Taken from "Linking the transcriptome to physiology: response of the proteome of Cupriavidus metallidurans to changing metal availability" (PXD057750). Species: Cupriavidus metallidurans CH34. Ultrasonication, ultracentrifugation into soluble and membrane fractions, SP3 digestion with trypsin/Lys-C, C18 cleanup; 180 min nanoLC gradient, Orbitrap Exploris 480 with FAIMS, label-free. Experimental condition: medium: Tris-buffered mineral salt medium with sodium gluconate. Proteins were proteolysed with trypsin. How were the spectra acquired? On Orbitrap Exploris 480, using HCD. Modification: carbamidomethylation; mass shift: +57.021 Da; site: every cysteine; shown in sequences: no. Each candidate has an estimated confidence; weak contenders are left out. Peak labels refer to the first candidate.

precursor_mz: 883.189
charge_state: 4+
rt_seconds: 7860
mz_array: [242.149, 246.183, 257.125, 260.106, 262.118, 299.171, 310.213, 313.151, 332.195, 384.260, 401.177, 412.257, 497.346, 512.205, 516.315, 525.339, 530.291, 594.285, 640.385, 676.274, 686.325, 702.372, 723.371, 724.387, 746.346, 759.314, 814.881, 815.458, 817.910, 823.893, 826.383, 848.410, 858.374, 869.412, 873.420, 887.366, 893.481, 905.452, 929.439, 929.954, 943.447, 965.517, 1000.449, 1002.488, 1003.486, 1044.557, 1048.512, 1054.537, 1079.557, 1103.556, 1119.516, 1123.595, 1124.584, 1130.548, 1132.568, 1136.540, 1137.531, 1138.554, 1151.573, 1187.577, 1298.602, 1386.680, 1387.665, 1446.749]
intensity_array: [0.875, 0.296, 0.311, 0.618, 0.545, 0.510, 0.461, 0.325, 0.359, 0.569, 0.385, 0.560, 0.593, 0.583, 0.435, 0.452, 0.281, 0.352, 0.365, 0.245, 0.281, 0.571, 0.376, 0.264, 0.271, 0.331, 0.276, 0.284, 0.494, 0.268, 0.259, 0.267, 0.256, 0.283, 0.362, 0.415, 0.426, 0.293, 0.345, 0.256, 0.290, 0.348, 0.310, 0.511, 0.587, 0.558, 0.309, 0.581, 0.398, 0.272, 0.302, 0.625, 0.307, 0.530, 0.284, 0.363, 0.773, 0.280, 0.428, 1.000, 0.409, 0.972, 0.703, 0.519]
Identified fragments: 242.149 = b3 | 246.183 = y2 | 257.125 = internal AQG | 299.171 = internal VAQ | 313.151 = internal PNT | 384.260 = a5 | 412.257 = b5 | 497.346 = a6 | 525.339 = b6 | 594.285 = y12²⁺ | 640.385 = y6 | 814.881 = y16-NH3²⁺ | 929.954 = y18²⁺ | 1002.488 = y9 | 1003.486 = y19²⁺ | 1130.548 = y11 | 1138.554 = b12-NH3 | 1187.577 = y12 | 1298.602 = y13-NH3 | 1386.680 = y14
Best match: ALGLGLPNTASCQQLFNVCVAQGGAGW[+3.9949]DHSGLVK
Estimated confidence: very low
Other candidates: nothing close
Neutral mass: 3528.727 Da